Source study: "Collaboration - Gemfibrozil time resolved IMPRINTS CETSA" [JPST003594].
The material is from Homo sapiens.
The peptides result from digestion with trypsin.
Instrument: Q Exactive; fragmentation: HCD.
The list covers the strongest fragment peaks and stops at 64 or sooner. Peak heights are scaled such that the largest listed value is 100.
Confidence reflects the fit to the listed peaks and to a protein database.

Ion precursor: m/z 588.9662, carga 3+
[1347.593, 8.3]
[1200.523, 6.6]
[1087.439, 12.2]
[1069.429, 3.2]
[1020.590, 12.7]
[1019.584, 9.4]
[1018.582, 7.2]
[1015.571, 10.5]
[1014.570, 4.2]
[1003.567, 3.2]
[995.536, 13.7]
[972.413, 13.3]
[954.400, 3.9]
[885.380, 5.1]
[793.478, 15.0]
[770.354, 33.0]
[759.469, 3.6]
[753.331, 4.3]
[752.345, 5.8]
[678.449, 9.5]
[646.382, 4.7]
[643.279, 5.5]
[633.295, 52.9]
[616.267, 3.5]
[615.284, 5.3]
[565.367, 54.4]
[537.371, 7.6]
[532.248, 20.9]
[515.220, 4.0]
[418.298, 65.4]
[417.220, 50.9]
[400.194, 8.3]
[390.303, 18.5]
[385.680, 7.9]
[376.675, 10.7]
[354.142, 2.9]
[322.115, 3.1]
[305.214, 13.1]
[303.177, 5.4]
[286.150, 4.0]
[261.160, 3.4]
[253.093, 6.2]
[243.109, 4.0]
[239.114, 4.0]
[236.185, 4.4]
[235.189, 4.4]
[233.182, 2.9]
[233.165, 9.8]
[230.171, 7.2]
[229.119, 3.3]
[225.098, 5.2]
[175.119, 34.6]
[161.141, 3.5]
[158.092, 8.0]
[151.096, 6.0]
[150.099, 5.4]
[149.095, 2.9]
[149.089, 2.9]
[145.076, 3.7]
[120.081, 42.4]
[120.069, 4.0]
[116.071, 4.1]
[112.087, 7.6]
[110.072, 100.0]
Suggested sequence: [TMTpro]-IFIDSDHTDNQR 99%
Elemental formula: C69[13C]7H118N20[15N]2O26 | Calculated mass: 1763.8763 Da | Cleavages seen: 11 of 11 | Species: Homo sapiens | Stretches of unproven order: none
Peak annotations: imm(H) 110.072, b1 418.298, b2 565.367, y5 633.295, y3 417.220, imm(F) 120.081, y1 175.119, y6 770.354, y4 532.248, a1 390.303, b4 793.478, b6 995.536, y8 972.413, cleaved tag 305.214, y9 1087.439, y6-H2O++ 376.675, int. FI-CO 233.165, b3 678.449, y11 1347.593, y3-NH3 400.194, y1-NH3 158.092, y6++ 385.680, imm(R-NH3) 112.087, a2 537.371, y10 1200.523, int. DH 253.093, y6-H2O 752.345, y2 303.177, y5-H2O 615.284, int. DH-CO 225.098, y7 885.380, y6-NH3 753.331, int. HT 239.114, y4-NH3 515.220, y2-NH3 286.150, int. NQ 243.109, y8-H2O 954.400, y5-NH3 616.267, int. FI 261.160, int. ID 229.119, y9-H2O 1069.429, int. DHT 354.142